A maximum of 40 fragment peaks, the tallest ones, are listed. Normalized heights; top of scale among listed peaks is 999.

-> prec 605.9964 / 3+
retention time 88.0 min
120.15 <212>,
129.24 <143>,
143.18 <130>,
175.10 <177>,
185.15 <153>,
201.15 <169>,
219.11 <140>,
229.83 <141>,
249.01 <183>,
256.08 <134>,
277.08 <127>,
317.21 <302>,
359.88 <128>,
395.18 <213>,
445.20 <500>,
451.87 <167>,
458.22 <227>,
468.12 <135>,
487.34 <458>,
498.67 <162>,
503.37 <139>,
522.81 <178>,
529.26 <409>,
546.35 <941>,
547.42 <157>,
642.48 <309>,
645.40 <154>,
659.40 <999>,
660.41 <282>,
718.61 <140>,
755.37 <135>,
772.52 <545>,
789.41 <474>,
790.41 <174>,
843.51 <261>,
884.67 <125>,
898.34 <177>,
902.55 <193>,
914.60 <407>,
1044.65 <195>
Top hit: FAAGGQDAALAALITQAAR
Probability correct: 99%
Mods: none; Formula: C79H130N24O25; Error: +1.9 ppm; Bonds covered: 11 of 18; Order taken from the database: F1-A2, A3-A8
Peaks accounted for: 659.40 = y_6, 546.35 = y_5, 772.52 = y_7, 445.20 = y_4, 789.41 = b_9, 487.34 = b_11++, 914.60 = y_9, 317.21 = y_3, 660.41 = y_6 M+1, 843.51 = y_8, 458.22 = y_9++, 395.18 = b_9++, 120.15 = imm(F), 1044.65 = b_12, 902.55 = b_10, 522.81 = b_12++, 175.10 = y_1, 790.41 = b_9 M+1, 201.15 = b_2-H2O, 451.87 = b_10++, 547.42 = y_5 M+1, 219.11 = b_2, 359.88 = b_8++

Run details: Sample from Methylorubrum extorquens PA1. The sample: strain: PA1; material: bacterial cells. Digestion was done with trypsin. The fragmentation method was HCD, and the measurements were made on Orbitrap Fusion. Fragments were measured at unit resolution, so match them within 0.5 m/z.